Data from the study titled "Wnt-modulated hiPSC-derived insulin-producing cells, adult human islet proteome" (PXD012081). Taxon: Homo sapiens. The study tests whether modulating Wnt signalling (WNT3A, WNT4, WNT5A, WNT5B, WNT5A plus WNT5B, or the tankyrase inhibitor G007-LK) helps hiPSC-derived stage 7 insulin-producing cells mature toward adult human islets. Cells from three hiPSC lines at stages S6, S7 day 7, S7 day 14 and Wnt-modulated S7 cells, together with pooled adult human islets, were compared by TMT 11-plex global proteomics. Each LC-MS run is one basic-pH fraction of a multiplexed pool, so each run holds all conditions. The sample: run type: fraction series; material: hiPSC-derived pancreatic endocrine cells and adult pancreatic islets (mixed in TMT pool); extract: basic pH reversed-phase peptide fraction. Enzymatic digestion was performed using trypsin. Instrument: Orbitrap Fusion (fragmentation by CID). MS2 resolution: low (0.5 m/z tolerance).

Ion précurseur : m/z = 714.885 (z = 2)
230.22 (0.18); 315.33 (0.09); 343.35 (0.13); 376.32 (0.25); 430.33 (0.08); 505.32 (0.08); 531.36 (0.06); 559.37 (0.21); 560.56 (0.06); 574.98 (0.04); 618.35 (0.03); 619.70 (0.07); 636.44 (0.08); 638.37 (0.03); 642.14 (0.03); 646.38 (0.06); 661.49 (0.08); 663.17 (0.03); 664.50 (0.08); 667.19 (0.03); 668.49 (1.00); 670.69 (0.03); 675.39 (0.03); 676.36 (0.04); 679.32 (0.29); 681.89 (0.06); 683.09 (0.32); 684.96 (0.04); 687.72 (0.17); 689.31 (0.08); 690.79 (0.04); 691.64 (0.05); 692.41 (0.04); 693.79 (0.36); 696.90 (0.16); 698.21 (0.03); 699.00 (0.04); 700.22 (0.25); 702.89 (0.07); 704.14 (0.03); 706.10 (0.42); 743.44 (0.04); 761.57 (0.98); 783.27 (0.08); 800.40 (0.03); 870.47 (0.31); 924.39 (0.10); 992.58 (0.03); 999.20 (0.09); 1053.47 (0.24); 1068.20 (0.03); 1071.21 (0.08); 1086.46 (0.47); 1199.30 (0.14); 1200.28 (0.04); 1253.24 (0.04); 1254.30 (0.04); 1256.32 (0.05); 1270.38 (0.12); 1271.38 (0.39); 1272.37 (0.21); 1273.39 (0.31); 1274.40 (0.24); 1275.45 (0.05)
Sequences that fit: {"[TMT6plex]-LSESDYEK[TMT6plex]": 0.99}
Modified residues: a TMT 6/10/11-plex tag on the N-terminus and a TMT 6/10/11-plex tag on K8 | Elemental formula: C57[13C]8H103N11[15N]2O22 | Theoretical neutral mass: 1427.7550 Da | Matched intensity: 49% | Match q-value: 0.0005 | Taxon: Homo sapiens | Measured neutral mass: 1427.755 Da
Explained peaks:
mz,ion
668.49,y3
761.57,b5
1086.46,y7
706.10,precursor-H2O^2
870.47,y5
376.32,y1
1053.47,b7
559.37,b3
343.35,b1
924.39,b6
315.33,a1
505.32,y2
430.33,b2
560.56,b3 M+1
646.38,b4
531.36,a3
743.44,b5-H2O
618.35,a4